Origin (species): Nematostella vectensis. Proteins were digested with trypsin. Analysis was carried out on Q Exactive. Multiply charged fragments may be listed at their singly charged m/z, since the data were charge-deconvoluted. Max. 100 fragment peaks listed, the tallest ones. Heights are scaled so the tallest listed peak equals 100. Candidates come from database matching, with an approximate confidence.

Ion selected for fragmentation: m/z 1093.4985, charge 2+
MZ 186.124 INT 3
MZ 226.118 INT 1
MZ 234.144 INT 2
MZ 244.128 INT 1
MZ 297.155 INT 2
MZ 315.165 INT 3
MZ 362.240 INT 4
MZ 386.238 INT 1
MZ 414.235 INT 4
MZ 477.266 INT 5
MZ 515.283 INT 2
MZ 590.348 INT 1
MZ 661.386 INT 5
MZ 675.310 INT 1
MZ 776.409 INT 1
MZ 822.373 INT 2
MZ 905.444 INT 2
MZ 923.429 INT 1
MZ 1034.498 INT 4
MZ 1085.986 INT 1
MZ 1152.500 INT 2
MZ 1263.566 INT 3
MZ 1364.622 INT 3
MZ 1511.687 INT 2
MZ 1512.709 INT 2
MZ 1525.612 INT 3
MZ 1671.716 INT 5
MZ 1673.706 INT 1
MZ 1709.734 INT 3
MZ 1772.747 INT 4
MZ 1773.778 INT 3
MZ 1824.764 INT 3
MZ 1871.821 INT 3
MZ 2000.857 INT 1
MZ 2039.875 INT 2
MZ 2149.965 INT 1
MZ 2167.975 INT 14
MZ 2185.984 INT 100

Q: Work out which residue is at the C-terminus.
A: K, that is, lysine.

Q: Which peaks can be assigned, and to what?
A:
2185.984,parent
661.386,y(6)
477.266,y(4)
1671.716,y(14)
414.235,b(4)
1772.747,y(15)
362.240,y(3)
1034.498,y(9)
1364.622,y(12)
1824.764,b(16)
1871.821,y(16)
1525.612,b(13)
1709.734,b(15)
186.124,b(2)
1263.566,y(11)
315.165,b(3)
234.144,y(2)
1511.687,y(13)
1152.500,b(10)
515.283,b(5)
2039.875,b(18)
297.155,b(3)-18
905.444,y(8)
822.373,b(7)
776.409,y(7)
923.429,b(8)
590.348,y(5)
2000.857,y(17)
675.310,b(6)
386.238,a(4)

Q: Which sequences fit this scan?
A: GKEVTC(cam)FTNDEEDAIDKSK
Match confidence: firm
Other contenders: nothing close

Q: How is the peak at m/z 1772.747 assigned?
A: The peak at m/z 1772.747 belongs to y(15), i.e. the last 15 residues (TCFTNDEEDAIDKSK), charge 1+.

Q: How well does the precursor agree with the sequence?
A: The deviation from the calculated m/z of 1093.4995 is -0.9 ppm.